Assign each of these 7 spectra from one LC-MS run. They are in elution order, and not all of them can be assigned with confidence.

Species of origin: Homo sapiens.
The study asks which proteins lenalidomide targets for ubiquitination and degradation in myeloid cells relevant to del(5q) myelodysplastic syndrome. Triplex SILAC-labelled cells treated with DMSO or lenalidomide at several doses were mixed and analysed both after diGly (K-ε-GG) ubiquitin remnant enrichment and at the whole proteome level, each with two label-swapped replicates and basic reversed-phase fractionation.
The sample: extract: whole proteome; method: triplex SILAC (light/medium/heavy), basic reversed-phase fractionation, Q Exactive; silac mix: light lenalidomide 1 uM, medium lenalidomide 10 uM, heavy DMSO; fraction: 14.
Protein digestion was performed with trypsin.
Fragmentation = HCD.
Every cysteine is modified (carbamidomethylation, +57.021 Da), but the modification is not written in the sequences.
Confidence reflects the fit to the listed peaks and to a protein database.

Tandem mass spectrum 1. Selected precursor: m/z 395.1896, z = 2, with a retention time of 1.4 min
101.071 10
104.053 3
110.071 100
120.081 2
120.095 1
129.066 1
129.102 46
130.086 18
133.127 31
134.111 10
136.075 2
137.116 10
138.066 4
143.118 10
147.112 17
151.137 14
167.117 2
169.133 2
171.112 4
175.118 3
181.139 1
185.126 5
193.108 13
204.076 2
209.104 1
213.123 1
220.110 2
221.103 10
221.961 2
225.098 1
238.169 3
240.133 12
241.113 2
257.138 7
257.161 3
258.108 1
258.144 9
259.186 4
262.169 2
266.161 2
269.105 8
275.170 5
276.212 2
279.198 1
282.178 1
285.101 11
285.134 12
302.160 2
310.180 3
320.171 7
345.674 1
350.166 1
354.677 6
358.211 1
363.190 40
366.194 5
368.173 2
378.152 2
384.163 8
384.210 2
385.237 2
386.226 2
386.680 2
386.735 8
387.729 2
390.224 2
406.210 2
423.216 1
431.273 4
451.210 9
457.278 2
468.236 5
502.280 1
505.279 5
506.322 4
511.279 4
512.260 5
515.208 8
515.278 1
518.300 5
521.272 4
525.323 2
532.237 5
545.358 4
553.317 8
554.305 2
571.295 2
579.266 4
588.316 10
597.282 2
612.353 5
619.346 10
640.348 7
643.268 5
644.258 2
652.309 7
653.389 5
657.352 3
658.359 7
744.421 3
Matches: {"HM[Oxidation]VMQK": "75%", "HMVM[Oxidation]QK": "20%"}
The peaks do not settle the modification site.
Organism: Homo sapiens
Fragment annotation under the best match: 101.071 (Q immonium), 104.053 (M immonium), 110.071 (H immonium), 129.102 (y(1)-H2O), 130.086 (y(1)-NH3), 147.112 (y(1)), 221.103 (b(2)-CH4SO), 257.161 (y(2)-H2O), 258.108 (b(4)++), 258.144 (y(2)-NH3), 275.170 (y(2)), 285.101 (b(2)), 320.171 (b(3)-CH4SO), 363.190 (precursor-CH4SO++), 378.152 (M[Oxidation]VM internal), 386.680 (precursor-NH3++), 406.210 (y(3)), 451.210 (b(4)-CH4SO), 505.279 (y(4)), 515.208 (b(4)), 579.266 (b(5)-CH4SO), 588.316 (y(5)-CH4SO), 643.268 (b(5)), 652.309 (y(5))

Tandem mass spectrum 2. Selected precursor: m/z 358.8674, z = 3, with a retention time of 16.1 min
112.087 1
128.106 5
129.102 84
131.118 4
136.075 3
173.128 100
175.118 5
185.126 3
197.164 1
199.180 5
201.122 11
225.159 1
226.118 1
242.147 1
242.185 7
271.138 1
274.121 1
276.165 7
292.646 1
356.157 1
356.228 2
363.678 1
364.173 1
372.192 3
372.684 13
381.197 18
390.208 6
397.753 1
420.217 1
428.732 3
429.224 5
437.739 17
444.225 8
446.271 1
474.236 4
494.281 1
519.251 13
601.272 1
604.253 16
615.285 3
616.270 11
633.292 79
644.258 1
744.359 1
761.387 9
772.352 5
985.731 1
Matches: {"SLLKNENTR": "99%"}
Fragment annotation: 112.087 (R-NH3 immonium), 173.128 (a(2)), 175.118 (y(1)), 201.122 (b(2)), 242.185 (LK internal), 276.165 (y(2)), 356.228 (LKN internal), 372.684 (y(6)-NH3++), 381.197 (y(6)++), 390.208 (y(3)), 428.732 (y(7)-H2O++), 429.224 (y(7)-NH3++), 437.739 (y(7)++), 494.281 (y(8)++), 519.251 (y(4)), 615.285 (y(5)-H2O), 616.270 (y(5)-NH3), 633.292 (y(5)), 744.359 (y(6)-NH3), 761.387 (y(6))

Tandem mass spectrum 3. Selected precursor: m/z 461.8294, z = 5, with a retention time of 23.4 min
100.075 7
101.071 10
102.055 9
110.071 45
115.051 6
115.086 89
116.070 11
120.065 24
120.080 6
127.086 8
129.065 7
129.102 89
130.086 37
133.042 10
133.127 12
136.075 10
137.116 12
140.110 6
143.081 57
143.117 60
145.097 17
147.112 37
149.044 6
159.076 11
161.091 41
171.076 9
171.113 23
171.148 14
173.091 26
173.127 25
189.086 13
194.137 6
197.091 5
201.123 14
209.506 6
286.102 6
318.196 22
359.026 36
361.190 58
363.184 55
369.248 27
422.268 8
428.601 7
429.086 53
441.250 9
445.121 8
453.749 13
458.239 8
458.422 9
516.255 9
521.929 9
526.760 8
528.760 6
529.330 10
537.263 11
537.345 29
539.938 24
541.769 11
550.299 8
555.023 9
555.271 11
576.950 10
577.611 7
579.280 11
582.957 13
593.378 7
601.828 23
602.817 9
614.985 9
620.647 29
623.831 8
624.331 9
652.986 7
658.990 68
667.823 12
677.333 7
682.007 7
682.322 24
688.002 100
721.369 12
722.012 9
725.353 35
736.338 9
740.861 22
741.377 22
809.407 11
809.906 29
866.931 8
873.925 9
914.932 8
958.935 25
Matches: {"AATSDLEHYDKTRHEEFKK": "90%"}
Organism: Homo sapiens
Fragment annotation: 102.055 (E immonium), 110.071 (H immonium), 115.086 (a(2)), 120.080 (F immonium), 129.102 (y(1)-H2O), 130.086 (y(1)-NH3), 136.075 (Y immonium), 143.081 (b(2)), 147.112 (y(1)), 422.268 (y(3)), 458.422 (precursor-NH3^5), 539.938 (y(12)+++), 582.957 (y(13)+++), 601.828 (y(9)++), 620.647 (y(14)+++), 658.990 (y(15)+++), 688.002 (y(16)+++), 736.338 (b(13)-NH3++), 809.407 (y(12)++), 873.925 (y(13)++)

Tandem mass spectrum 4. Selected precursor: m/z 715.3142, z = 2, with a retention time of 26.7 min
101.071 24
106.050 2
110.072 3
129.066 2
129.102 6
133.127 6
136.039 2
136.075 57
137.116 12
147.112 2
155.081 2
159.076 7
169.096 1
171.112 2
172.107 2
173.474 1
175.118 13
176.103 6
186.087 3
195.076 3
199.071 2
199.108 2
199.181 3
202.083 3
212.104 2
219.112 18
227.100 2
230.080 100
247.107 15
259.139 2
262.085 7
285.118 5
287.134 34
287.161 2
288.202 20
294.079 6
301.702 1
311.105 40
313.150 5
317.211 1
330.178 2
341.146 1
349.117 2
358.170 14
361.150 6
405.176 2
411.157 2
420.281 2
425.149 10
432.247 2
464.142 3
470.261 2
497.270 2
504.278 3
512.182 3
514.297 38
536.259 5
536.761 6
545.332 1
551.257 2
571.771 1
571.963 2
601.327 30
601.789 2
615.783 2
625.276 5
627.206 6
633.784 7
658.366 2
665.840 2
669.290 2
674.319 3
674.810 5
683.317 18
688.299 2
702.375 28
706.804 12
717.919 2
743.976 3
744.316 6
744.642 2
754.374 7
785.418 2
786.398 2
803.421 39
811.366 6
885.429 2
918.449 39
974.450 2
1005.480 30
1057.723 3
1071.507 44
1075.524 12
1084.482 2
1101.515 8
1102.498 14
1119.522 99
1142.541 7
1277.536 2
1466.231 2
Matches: {"YM[Oxidation]NSDTTSPELR": "99%"}
Organism: Homo sapiens
Fragment annotation: 136.075 (Y immonium), 175.118 (y(1)), 199.108 (PE-CO internal), 202.083 (NS internal), 227.100 (PE internal), 247.107 (b(2)-CH4SO), 262.085 (M[Oxidation]N internal), 288.202 (y(2)), 311.105 (b(2)), 349.117 (M[Oxidation]NS internal), 361.150 (b(3)-CH4SO), 425.149 (b(3)), 464.142 (M[Oxidation]NSD internal), 497.270 (y(4)-NH3), 512.182 (b(4)), 514.297 (y(4)), 551.257 (y(10)-H2O++), 601.327 (y(5)), 627.206 (b(5)), 633.784 (y(11)++), 683.317 (precursor-CH4SO++), 702.375 (y(6)), 706.804 (precursor-NH3++), 785.418 (y(7)-H2O), 786.398 (y(7)-NH3), 803.421 (y(7)), 918.449 (y(8)), 1005.480 (y(9)), 1101.515 (y(10)-H2O), 1102.498 (y(10)-NH3), 1119.522 (y(10))

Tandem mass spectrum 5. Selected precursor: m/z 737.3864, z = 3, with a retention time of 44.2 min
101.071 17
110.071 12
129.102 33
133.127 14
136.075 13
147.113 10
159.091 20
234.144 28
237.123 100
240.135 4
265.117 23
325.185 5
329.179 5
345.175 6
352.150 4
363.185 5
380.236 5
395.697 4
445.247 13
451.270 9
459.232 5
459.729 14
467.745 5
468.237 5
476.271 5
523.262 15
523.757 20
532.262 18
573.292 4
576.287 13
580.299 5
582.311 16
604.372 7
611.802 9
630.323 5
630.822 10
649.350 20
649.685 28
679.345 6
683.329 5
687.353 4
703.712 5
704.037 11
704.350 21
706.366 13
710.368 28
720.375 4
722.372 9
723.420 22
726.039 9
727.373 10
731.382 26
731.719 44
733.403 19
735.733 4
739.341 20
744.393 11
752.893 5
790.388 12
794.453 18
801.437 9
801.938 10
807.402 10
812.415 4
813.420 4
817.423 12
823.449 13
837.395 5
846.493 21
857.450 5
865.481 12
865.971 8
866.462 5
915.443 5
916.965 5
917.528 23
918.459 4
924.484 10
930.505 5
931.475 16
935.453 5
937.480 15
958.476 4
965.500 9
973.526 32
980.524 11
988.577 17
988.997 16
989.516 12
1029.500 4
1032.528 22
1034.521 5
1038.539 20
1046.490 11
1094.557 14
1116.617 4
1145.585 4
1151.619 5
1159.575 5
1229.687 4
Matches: {"TYSEKLDKEQAALEKIESK": "99%"}
Organism: Homo sapiens
Fragment annotation: 101.071 (Q immonium), 129.102 (y(1)-H2O), 136.075 (Y immonium), 147.113 (y(1)), 234.144 (y(2)), 237.123 (a(2)), 265.117 (b(2)), 345.175 (y(3)-H2O), 352.150 (b(3)), 363.185 (y(3)), 476.271 (y(4)), 604.372 (y(5)), 611.802 (b(10)++), 649.350 (y(17)+++), 649.685 (y(17)+++ iso1), 704.350 (b(6)-H2O), 722.372 (b(6)), 731.382 (precursor-H2O+++), 731.719 (precursor-NH3+++), 733.403 (y(6)), 801.437 (y(14)++), 801.938 (y(14)++ iso1), 837.395 (b(7)), 846.493 (y(7)), 865.481 (y(15)++), 917.528 (y(8)), 924.484 (b(16)++), 965.500 (b(8)), 973.526 (y(17)++), 988.577 (y(9)), 988.997 (b(17)++), 1032.528 (b(18)++), 1116.617 (y(10))

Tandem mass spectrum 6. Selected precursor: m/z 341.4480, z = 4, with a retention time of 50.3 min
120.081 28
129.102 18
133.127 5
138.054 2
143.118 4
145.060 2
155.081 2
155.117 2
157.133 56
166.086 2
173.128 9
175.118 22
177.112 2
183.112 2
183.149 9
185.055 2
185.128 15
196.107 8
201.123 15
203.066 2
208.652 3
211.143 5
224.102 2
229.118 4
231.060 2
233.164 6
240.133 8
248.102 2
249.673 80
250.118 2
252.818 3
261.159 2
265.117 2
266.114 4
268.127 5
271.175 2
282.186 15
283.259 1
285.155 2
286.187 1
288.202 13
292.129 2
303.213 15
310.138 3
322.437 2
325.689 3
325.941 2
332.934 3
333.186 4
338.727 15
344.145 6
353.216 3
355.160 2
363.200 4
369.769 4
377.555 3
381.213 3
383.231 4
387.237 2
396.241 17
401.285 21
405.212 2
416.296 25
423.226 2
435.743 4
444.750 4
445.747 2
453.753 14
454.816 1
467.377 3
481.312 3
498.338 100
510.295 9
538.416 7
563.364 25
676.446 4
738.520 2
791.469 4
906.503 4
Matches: {"NTKLDDLFLKR": "99%"}
Organism: Homo sapiens
Fragment annotation: 120.081 (F immonium), 175.118 (y(1)), 208.652 (y(3)++), 282.186 (y(4)++), 286.187 (y(2)-NH3), 303.213 (y(2)), 338.727 (y(5)++), 344.145 (LDD internal), 383.231 (y(9)+++), 387.237 (y(6)-H2O++), 396.241 (y(6)++), 416.296 (y(3)), 444.750 (y(7)-H2O++), 453.753 (y(7)++), 510.295 (y(8)++), 563.364 (y(4)), 676.446 (y(5)), 791.469 (y(6)), 906.503 (y(7))

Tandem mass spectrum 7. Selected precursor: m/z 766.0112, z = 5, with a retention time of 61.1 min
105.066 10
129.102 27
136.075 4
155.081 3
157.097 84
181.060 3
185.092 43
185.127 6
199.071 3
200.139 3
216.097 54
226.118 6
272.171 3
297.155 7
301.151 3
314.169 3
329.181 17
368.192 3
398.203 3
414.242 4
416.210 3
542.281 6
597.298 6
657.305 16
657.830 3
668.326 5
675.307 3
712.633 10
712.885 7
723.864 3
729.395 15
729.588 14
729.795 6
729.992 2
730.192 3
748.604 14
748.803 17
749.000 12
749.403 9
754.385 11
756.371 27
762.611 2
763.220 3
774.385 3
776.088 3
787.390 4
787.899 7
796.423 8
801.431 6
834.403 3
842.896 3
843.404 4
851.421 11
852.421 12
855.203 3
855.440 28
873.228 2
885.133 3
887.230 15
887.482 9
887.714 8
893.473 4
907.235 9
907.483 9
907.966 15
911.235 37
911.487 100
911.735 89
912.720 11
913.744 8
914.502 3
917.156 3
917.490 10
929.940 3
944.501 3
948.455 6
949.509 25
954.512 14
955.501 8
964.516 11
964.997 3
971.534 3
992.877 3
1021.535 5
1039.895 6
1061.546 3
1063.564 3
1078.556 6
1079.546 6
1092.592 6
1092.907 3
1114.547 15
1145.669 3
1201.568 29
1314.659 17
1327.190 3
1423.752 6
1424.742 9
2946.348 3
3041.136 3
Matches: {"SPPGAAASAAAKPPPLSAKDILLQQQQQLGHGGPEAAPR": "90%"}
Organism: Homo sapiens
Fragment annotation: 157.097 (a(2)), 185.092 (b(2)), 226.118 (PGA internal), 272.171 (y(2)), 297.155 (PGAA internal), 301.151 (AAAS internal), 368.192 (PGAAA internal), 414.242 (y(4)), 748.604 (y(38)^5), 748.803 (y(38)^5 iso1), 749.000 (y(38)^5 iso2), 754.385 (y(8)), 762.611 (precursor-NH3^5), 787.390 (y(15)++), 787.899 (y(15)++ iso1), 834.403 (b(11)-H2O), 842.896 (y(16)-NH3++), 843.404 (y(16)-NH3++ iso1), 851.421 (y(16)++), 852.421 (b(11)), 893.473 (b(20)++), 907.966 (y(17)++), 917.156 (y(26)+++), 948.455 (y(10)), 949.509 (y(27)+++), 955.501 (y(18)-H2O++), 964.516 (y(18)++), 1061.546 (y(11)), 1078.556 (y(20)++), 1423.752 (y(27)++)